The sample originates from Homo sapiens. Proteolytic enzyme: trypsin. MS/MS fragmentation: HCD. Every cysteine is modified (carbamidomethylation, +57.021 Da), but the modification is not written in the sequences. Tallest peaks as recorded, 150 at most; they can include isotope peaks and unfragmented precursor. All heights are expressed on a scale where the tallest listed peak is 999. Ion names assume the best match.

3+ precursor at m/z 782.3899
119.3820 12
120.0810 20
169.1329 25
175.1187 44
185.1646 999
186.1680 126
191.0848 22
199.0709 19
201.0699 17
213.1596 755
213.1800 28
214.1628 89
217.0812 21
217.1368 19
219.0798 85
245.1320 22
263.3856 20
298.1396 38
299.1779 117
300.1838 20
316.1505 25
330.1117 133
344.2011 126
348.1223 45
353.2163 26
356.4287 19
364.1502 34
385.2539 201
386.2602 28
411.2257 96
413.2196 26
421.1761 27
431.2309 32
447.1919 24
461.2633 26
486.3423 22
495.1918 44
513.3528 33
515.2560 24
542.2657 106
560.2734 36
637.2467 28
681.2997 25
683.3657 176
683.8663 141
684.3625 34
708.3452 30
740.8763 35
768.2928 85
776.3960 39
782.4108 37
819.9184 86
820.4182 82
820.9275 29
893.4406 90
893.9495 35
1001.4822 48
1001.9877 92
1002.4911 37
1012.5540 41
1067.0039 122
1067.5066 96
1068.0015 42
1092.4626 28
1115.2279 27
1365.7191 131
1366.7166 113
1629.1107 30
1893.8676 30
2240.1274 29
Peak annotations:
* 175.1187 = y1 +R
* 385.2539 = y3 +PL
* 513.3528 = y4 +K
* 1012.5540 = y9
* 1365.7191 = y13
* 683.3657 = y13^2
* 740.8763 = y14^2 +D
* 776.3960 = y15^2 +A
* 819.9184 = y16^2 +S
* 893.4406 = y17^2 +F
* 1001.4822 = y19^2 +SE
* 1067.0039 = y20^2 +M
* 213.1596 = b2 +VI
* 344.2011 = b3 +M
* 431.2309 = b4 +S
* 560.2734 = b5 +E
* 413.2196 = b4-18
* 542.2657 = b5-18
* 185.1646 = a2
* 191.0848 = internal-MS-28
* 199.0709 = internal-SE-18
* 201.0699 = internal-MS-18
* 217.0812 = internal-SE
* 217.1368 = internal-IM-28
* 219.0798 = internal-MS
* 245.1320 = internal-IM
* 330.1117 = internal-MSE-18
* 348.1223 = internal-MSE
* 364.1502 = internal-SEF
* 495.1918 = internal-MSEF
* 120.0810 = imm. F
* 186.1680 = a2 13C
* 214.1628 = b2 13C
* 386.2602 = y3 13C
* 683.8663 = y13^2 13C
* 684.3625 = y13^2 13C2
* 820.4182 = y16^2 13C
* 893.9495 = y17^2 13C
* 1001.9877 = y19^2 13C
* 1002.4911 = y19^2 13C2
* 1067.5066 = y20^2 13C
* 1068.0015 = y20^2 13C2
* 1366.7166 = y13 13C
Likeliest peptide: VIMSEFSADPAGQGQGQQ[Deamidated]KPLR
Confidence in the match: very low
Other candidates: VIMSEFSADPAGQGQGQ[Deamidated]QKPLR [very low]; VIMSEFSADPAGQGQ[Deamidated]GQQKPLR [very low]
The doubt is over which residue is modified.
Species: Homo sapiens | Precursor neutral mass: 2344.148 Da